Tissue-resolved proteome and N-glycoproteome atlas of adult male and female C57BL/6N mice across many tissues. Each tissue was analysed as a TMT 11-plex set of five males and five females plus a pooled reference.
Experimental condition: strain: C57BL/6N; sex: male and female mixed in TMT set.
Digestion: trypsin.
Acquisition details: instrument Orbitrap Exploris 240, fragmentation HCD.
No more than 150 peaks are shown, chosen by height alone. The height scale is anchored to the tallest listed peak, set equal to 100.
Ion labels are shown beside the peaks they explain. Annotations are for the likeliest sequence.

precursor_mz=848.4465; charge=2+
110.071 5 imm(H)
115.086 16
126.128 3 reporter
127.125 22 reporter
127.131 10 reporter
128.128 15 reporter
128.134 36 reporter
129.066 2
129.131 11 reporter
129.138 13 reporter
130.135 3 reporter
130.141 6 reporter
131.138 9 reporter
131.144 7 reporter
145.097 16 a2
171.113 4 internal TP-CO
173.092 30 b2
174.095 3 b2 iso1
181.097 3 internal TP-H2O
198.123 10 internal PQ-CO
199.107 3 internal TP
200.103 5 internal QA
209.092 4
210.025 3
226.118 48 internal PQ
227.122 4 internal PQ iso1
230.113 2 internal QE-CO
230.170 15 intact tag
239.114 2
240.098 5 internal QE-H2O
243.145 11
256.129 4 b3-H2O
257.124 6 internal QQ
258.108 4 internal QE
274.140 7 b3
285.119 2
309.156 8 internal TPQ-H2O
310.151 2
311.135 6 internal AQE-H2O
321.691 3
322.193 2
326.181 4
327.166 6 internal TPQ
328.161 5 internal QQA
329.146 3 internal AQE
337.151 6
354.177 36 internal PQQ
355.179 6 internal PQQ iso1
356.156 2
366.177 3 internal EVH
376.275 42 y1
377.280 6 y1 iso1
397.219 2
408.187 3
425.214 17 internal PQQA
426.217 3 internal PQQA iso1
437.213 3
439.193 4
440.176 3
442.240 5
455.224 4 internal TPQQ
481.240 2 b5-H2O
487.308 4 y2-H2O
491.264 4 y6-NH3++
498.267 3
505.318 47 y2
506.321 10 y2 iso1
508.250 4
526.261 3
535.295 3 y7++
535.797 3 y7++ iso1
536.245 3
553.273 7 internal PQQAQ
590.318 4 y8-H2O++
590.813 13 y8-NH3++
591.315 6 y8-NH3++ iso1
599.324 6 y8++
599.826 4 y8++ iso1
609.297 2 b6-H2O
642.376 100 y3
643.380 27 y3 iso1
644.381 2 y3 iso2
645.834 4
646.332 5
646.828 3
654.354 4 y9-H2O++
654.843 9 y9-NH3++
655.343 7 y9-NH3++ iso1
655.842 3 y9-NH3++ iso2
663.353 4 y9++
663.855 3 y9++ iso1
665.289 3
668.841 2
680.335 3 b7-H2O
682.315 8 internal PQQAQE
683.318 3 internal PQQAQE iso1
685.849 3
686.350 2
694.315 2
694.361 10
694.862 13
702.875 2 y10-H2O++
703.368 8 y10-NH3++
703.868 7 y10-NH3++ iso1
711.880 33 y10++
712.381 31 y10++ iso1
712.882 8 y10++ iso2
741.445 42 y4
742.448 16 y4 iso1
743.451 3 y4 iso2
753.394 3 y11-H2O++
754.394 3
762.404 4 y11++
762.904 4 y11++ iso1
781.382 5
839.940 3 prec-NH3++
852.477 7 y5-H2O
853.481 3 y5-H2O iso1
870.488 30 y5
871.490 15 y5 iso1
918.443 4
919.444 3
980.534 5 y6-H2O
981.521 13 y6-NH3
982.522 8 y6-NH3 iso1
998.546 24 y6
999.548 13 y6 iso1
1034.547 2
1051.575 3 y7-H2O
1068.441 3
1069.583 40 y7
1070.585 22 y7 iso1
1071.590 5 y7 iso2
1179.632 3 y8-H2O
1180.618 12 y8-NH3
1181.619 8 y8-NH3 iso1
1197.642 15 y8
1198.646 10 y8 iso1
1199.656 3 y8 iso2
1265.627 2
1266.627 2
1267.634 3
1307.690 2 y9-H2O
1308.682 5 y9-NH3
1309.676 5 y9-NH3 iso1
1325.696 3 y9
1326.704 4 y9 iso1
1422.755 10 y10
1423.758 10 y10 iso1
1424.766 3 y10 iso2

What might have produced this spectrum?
{"TATPQQAQEVHEK[TMT6plex]": 0.99}

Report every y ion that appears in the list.
y1, y2, y3, y4, y5, y6, y7, y8, y9, y10 and y11.